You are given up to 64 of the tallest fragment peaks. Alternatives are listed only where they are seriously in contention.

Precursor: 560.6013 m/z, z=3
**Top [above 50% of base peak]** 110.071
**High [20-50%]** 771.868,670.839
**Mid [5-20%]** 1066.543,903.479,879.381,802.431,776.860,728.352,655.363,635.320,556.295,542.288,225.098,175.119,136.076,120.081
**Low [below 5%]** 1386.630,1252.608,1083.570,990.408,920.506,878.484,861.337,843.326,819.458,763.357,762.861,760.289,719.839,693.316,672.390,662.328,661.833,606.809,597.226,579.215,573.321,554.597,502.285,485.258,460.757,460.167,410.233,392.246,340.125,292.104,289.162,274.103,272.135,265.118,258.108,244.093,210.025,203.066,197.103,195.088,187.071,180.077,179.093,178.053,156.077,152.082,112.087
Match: HSDAGEYTFVAGRNR, probability 99%
Calculated mass: 1678.7812 Da | Precursor error: +0.5 ppm | Explained intensity: 90% | Backbone bonds with an ion: 13 of 14 | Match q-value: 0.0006 | Organism: Mus musculus | Stretches of unproven order: G12-R13
Ion assignments: 110.071 -> H immonium; 771.868 -> y(14) 2+; 670.839 -> y(12) 2+; 728.352 -> y(13) 2+; 556.295 -> y(5)-NH3; 225.098 -> b(2); 903.479 -> y(8)-NH3; 136.076 -> Y immonium; 802.431 -> y(7)-NH3; 655.363 -> y(6)-NH3; 175.119 -> y(1); 120.081 -> F immonium; 542.288 -> y(9) 2+; 635.320 -> y(11) 2+; 1066.543 -> y(9)-NH3; 763.357 -> y(14)-NH3 2+; 485.258 -> y(4)-NH3; 197.103 -> a(2); 597.226 -> b(6); 554.597 -> precursor-H2O 3+; 573.321 -> y(5); 187.071 -> int DA; 920.506 -> y(8); 762.861 -> y(14)-H2O 2+; 843.326 -> b(8)-H2O; 112.087 -> R-NH3 immonium; 672.390 -> y(6); 819.458 -> y(7); 203.066 -> int SD; 760.289 -> b(7); 340.125 -> b(3); 258.108 -> int AGE; 289.162 -> y(2); 502.285 -> y(4); 1252.608 -> y(11)-NH3; 410.233 -> y(7) 2+; 662.328 -> y(12)-NH3 2+; 661.833 -> y(12)-H2O 2+; 244.093 -> int DAG; 719.839 -> y(13)-NH3 2+; 1083.570 -> y(9); 460.757 -> y(8) 2+; 274.103 -> int SDA; 861.337 -> b(8); 606.809 -> y(10) 2+; 265.118 -> int YT; 579.215 -> b(6)-H2O; 272.135 -> y(2)-NH3

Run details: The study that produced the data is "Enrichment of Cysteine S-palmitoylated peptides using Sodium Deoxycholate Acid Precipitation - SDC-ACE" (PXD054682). Species listed for the study: Acyrthosiphon pisum and Mus musculus. Sample details: material: tissue membrane protein fraction (pooled TMT mix of six tissues); tmt channels: kidney, heart, brain, liver, brown adipose tissue, white adipose tissue (2 replicates each), tissue mixture; extract: SDC-ACE enriched de-palmitoylated peptides; method: TMTpro labelling, high pH RP fractionation, Orbitrap Exploris 480, HCD; fraction: high pH fraction 04. enzyme=trypsin. Fragmentation was carried out by HCD.